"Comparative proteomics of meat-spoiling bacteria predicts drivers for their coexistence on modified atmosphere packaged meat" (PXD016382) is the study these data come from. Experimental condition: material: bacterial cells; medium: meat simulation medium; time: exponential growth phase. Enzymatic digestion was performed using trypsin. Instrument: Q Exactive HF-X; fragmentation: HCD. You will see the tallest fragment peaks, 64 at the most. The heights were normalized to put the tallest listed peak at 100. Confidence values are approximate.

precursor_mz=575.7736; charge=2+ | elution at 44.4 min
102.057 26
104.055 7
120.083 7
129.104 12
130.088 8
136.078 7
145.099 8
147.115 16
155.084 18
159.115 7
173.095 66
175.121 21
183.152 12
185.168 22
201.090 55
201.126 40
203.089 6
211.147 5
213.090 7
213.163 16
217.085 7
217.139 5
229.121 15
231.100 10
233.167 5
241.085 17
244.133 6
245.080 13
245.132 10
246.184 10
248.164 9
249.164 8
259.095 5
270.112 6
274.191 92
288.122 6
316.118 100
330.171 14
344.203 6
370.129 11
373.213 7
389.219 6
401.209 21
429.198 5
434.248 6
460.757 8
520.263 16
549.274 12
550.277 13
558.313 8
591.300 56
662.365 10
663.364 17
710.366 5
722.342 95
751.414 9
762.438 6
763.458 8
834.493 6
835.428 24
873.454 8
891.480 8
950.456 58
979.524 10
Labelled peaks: 175.121 y1 +R, 274.191 y2 +V, 389.219 y3 +D, 520.263 y4 +M, 591.300 y5 +A, 722.342 y6 +M, 835.428 y7 +I, 950.456 y8 +D, 201.090 b2 +AE, 316.118 b3 +D, 173.095 a2, 288.122 a3, 201.126 int DI-CO, 203.089 int MA, 217.085 int ED-CO, 229.121 int DI, 245.080 int ED, 102.057 immonium E, 104.055 immonium M
Proposed sequence: AEDIMAMDVR [confident, 99%]
PTMs: none
Elemental formula: C46H79N13O17S2
Calculated mass: 1149.5158 Da
Error: +14.6 ppm
Matched intensity: 62%
Backbone bonds with an ion: 8 of 9
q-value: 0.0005
Protein: Ribosomal silencing factor RsfS (rsfS, A0A4R9CG35)
Protein positions: 31-40
Species: Carnobacterium divergens
Measured neutral mass: 1149.533 Da
Residues the ladder does not order: A1-E2